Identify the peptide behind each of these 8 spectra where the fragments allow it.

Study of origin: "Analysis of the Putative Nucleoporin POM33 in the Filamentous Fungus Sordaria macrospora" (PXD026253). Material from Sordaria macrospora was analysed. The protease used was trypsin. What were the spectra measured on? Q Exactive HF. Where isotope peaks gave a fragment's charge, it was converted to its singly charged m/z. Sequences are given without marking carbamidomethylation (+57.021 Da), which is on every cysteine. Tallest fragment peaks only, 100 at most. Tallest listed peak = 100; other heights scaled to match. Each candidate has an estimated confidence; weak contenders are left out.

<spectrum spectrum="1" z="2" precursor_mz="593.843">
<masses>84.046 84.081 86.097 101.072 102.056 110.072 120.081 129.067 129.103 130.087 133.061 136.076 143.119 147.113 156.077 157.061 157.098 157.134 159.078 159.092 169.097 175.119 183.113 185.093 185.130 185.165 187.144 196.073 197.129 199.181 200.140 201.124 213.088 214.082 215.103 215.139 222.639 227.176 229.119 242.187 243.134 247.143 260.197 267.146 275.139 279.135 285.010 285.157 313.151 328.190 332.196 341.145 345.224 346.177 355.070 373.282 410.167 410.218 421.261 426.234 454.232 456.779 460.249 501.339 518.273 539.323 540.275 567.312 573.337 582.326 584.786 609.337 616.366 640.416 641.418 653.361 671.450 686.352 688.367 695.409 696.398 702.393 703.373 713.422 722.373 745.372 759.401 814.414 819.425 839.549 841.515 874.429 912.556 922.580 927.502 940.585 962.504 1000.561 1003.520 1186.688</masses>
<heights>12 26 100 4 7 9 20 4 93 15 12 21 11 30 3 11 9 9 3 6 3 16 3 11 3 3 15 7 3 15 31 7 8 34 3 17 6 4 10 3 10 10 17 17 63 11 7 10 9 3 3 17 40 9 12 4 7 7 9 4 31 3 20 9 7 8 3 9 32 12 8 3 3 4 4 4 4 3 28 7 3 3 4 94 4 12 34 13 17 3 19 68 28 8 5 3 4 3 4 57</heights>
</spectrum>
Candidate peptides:
* (fo)-FVAKPDQLIK [0.85]
* something else [0.15]
Ions assigned:
  84.046 imm. Q-NH3
  84.081 imm. K-NH3
  86.097 imm. L/I
  101.072 imm. Q
  120.081 imm. F
  129.103 y_1-H2O+
  130.087 y_1-NH3+
  147.113 y_1+
  242.187 y_2-H2O+
  247.143 a_2+
  260.197 y_2+
  275.139 b_2+
  341.145 int. PDQ
  346.177 b_3+
  373.282 y_3+
  421.261 y_7++
  454.232 int. PDQL
  456.779 y_8++
  501.339 y_4+
  567.312 int. PDQLI
  616.366 y_5+
  686.352 b_6+
  695.409 y_6-H2O+
  696.398 y_6-NH3+
  713.422 y_6+
  814.414 b_7+
  841.515 y_7+
  912.556 y_8+
  927.502 b_8+
  1186.688 p+

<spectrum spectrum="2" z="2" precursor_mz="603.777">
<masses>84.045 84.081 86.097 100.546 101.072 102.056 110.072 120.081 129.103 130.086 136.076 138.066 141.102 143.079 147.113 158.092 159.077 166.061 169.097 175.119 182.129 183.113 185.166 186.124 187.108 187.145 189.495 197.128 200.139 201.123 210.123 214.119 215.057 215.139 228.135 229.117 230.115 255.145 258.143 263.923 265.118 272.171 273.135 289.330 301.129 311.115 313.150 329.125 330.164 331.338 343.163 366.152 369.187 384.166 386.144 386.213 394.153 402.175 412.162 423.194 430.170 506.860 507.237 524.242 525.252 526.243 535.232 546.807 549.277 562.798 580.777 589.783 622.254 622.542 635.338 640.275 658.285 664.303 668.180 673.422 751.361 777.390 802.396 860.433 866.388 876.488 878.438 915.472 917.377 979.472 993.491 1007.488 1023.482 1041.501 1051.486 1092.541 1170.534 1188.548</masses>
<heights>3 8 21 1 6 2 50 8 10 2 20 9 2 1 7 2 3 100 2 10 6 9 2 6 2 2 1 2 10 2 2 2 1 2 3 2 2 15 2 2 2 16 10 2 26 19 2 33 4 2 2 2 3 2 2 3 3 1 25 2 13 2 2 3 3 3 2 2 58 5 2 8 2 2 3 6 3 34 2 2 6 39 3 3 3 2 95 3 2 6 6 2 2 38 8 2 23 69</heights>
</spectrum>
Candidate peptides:
* (fo)-HYTIDYNPR [0.90]
Ions assigned:
  86.097 imm. L/I
  110.072 imm. H
  136.076 imm. Y
  138.066 a_1+
  158.092 y_1-NH3+
  166.061 b_1+
  175.119 y_1+
  187.145 int. TI-CO
  197.128 int. TI-H2O
  201.123 int. ID-CO
  215.139 int. TI
  229.117 int. ID
  255.145 y_2-NH3+
  265.118 int. YT
  272.171 y_2+
  301.129 a_2+
  311.115 b_2-H2O+
  329.125 b_2+
  330.164 int. TID
  369.187 y_3-NH3+
  386.213 y_3+
  402.175 a_3+
  412.162 b_3-H2O+
  430.170 b_3+
  525.252 b_4-H2O+
  549.277 y_4+
  640.275 b_5-H2O+
  658.285 b_5+
  664.303 y_5+
  777.390 y_6+
  860.433 y_7-H2O+
  878.438 y_7+
  917.377 b_7-H2O+
  1023.482 y_8-H2O+
  1041.501 y_8+

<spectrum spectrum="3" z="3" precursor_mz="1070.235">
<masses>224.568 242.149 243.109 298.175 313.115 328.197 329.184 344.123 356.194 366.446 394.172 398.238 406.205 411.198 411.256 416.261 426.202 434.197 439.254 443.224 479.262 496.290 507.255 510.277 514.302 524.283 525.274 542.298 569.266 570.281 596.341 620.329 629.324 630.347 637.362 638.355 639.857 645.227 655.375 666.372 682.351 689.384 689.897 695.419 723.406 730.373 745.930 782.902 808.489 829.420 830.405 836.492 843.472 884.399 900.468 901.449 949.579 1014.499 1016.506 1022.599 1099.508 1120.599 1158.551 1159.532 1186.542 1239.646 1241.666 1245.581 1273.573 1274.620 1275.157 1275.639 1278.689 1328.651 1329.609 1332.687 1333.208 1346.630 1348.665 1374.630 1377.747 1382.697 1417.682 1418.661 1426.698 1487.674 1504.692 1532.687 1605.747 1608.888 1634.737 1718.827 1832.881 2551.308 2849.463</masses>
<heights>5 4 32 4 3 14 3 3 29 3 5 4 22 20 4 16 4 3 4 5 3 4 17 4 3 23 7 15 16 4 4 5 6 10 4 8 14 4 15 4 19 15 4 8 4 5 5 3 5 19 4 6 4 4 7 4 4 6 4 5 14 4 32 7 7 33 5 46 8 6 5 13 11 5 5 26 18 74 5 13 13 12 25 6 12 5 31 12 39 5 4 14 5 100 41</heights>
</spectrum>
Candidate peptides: no peptide assigned

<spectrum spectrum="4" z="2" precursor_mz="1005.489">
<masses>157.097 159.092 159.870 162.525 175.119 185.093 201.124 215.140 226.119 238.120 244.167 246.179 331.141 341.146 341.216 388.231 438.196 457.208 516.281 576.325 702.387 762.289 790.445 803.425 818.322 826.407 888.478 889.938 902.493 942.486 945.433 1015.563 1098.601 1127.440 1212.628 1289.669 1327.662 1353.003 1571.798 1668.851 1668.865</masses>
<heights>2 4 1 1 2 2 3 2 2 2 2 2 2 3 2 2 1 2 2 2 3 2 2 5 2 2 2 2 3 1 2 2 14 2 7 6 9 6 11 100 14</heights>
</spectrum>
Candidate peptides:
* DPQPPFDNPLWQSVGGVR picked at isotope +1 [0.90]
Ions assigned:
  157.097 int. VG
  159.092 imm. W
  175.119 y_1+
  185.093 a_2+
  226.119 int. PQ
  341.146 b_3+
  388.231 y_4+
  438.196 b_4+
  457.208 int. PPFD
  702.387 y_7+
  826.407 y_15-NH3++
  888.478 y_8+
  889.938 y_16-H2O++
  1098.601 y_10+
  1212.628 y_11+
  1327.662 y_12+
  1571.798 y_14+
  1668.851 y_15+

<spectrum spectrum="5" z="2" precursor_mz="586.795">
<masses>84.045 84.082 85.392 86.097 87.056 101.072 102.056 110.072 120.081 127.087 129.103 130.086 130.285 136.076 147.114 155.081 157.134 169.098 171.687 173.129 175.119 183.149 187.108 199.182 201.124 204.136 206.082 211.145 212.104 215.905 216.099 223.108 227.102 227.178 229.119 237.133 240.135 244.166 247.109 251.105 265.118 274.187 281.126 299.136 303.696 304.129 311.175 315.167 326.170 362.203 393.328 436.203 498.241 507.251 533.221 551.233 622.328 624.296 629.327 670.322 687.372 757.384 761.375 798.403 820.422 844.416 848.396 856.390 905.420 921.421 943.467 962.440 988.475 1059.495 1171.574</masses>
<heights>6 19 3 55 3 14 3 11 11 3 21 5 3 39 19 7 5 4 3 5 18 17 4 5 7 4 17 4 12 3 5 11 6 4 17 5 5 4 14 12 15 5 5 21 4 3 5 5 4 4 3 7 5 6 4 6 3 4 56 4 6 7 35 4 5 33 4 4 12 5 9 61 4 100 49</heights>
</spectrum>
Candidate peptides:
* LPGGSPLDS(fo)SSK [0.30]
* LPGGSPLDSS(fo)SK [0.30]
* LPGGSPLDSSS(fo)K [0.25]
Ions assigned (first sequence):
  84.082 imm. K-NH3
  86.097 imm. L/I
  129.103 y_1-H2O+
  130.086 y_1-NH3+
  147.114 y_1+
  183.149 a_2+
  211.145 b_2+
  212.104 int. PGG
  299.136 int. PGGS
  326.170 int. PLD
  436.203 y_4+
  533.221 y_5-H2O+
  551.233 y_5+
  761.375 y_7+
  848.396 y_8+
  905.420 y_9+
  921.421 b_10-H2O+
  962.440 y_10+
  1059.495 y_11+

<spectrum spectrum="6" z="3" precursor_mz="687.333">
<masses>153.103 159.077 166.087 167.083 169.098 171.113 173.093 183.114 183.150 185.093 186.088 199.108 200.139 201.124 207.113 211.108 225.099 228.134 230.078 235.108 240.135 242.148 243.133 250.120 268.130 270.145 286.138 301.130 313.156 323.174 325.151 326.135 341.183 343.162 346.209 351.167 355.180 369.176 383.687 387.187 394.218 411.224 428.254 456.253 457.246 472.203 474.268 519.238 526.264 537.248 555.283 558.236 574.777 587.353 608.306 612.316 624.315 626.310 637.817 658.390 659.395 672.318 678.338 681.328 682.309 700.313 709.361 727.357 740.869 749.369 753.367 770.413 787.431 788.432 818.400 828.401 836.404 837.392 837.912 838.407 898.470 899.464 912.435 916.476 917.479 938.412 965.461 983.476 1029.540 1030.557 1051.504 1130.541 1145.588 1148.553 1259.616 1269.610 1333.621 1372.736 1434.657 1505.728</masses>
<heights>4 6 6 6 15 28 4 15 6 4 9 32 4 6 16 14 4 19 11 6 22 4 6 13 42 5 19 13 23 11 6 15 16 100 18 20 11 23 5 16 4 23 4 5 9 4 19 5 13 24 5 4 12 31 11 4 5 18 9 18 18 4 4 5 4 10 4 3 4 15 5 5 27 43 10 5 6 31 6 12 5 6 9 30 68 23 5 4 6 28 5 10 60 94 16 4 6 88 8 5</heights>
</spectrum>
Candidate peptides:
* TPSTPAATGQPLTHYHSFF [0.99]
Ions assigned:
  166.087 y_1+
  171.113 a_2+
  199.108 b_2+
  240.135 int. PAA
  268.130 b_3-H2O+
  270.145 int. TPA
  286.138 b_3+
  313.156 y_2+
  341.183 int. TPAA
  369.176 b_4-H2O+
  387.187 b_4+
  519.238 y_4-H2O+
  526.264 int. PAATGQ
  537.248 y_4+
  555.283 b_6+
  574.777 y_9++
  608.306 b_7-H2O+
  612.316 int. PLTHY
  626.310 b_7+
  681.328 p-H2O+++
  682.309 y_5-H2O+
  700.313 y_5+
  709.361 b_8-H2O+
  727.357 b_8+
  749.369 int. PLTHYH
  753.367 y_13++
  828.401 y_15-H2O++
  837.392 y_15++
  912.435 b_10+
  938.412 y_7+
  1051.504 y_8+
  1130.541 y_9-H2O+
  1148.553 y_9+
  1333.621 y_11+
  1434.657 y_12+
  1505.728 y_13+

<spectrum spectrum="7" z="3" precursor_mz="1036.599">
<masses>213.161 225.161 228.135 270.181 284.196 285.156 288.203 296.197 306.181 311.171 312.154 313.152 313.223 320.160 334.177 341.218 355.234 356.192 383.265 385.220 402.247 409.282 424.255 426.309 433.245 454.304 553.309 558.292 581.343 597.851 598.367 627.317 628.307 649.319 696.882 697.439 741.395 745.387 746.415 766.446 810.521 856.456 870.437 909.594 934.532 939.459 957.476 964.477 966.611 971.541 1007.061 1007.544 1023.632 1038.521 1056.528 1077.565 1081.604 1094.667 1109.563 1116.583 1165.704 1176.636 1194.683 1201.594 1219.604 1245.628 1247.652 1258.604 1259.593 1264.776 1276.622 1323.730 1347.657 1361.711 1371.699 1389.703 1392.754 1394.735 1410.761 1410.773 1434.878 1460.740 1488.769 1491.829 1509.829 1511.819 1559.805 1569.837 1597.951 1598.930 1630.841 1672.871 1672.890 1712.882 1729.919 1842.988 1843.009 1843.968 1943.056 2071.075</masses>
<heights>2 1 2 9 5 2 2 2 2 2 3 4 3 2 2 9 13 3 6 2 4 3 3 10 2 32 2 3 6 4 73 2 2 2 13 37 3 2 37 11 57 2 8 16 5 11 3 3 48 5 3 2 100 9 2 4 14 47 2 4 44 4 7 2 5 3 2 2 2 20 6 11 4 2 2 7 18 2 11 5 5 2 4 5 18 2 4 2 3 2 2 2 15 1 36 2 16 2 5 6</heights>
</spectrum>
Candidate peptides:
* VGLLAPNTPAFLESVYGIVAAGGVIVPVNIR picked at isotope +1 [0.99]
Ions assigned:
  213.161 int. IV
  228.135 int. NI
  270.181 b_3+
  284.196 int. GLL
  285.156 int. AGGV
  288.203 y_2+
  296.197 int. VPV
  311.171 int. PVN
  313.152 int. PNT
  320.160 int. VYG
  334.177 int. YGI
  341.218 int. GIVA
  355.234 int. GLLA
  383.265 b_4+
  385.220 y_3-NH3+
  402.247 y_3+
  409.282 int. VIVP
  424.255 int. PVNI
  426.309 a_5+
  433.245 int. VYGI
  454.304 b_5+
  558.292 int. PAFLE
  581.343 y_5-NH3+
  598.367 y_5+
  628.307 int. PNTPAF
  697.439 y_6+
  766.446 b_8+
  810.521 y_7+
  909.594 y_8+
  934.532 b_10+
  966.611 y_9+
  1023.632 y_10+
  1081.604 b_11+
  1094.667 y_11+
  1165.704 y_12+
  1194.683 b_12+
  1264.776 y_13+
  1323.730 b_13+
  1392.754 b_14-H2O+
  1410.761 b_14+
  1434.878 y_15+
  1491.829 b_15-H2O+
  1509.829 b_15+
  1597.951 y_16+
  1672.890 b_16+
  1712.882 b_17-NH3+
  1729.919 b_17+
  1843.009 b_18+

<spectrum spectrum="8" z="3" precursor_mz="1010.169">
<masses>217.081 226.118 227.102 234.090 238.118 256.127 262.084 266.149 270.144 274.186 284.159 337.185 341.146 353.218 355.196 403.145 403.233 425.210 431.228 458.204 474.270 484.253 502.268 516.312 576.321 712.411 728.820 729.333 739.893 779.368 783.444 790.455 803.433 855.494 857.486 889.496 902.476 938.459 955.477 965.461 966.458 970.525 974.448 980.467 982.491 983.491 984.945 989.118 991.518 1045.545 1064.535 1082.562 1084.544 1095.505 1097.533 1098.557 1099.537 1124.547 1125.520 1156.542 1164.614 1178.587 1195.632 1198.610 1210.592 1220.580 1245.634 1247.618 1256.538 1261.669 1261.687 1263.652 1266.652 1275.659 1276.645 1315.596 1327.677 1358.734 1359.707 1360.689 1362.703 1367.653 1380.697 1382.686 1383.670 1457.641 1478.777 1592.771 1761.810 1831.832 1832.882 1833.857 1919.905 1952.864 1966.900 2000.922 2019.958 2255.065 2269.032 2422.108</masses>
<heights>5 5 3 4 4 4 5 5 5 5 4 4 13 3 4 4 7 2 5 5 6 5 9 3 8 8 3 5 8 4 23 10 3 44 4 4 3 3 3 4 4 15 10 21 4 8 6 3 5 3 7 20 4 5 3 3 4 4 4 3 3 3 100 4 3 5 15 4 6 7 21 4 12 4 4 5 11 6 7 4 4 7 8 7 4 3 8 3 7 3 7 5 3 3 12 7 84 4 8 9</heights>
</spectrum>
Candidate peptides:
* EVSFNVHGIVYISEADAPQDPLEIEVR picked at isotope +2 [0.90]
Ions assigned:
  274.186 y_2+
  341.146 int. PQD
  403.145 int. SEAD
  403.233 y_3+
  516.312 y_4+
  779.368 b_14-NH3++
  855.494 y_7+
  966.458 b_9-NH3+
  970.525 y_8+
  983.491 b_9+
  1064.535 b_10-H2O+
  1082.562 b_10+
  1098.557 y_20-H2O++
  1178.587 y_10-NH3+
  1195.632 y_10+
  1245.634 b_11+
  1266.652 y_11+
  1358.734 b_12+
  2269.032 b_21+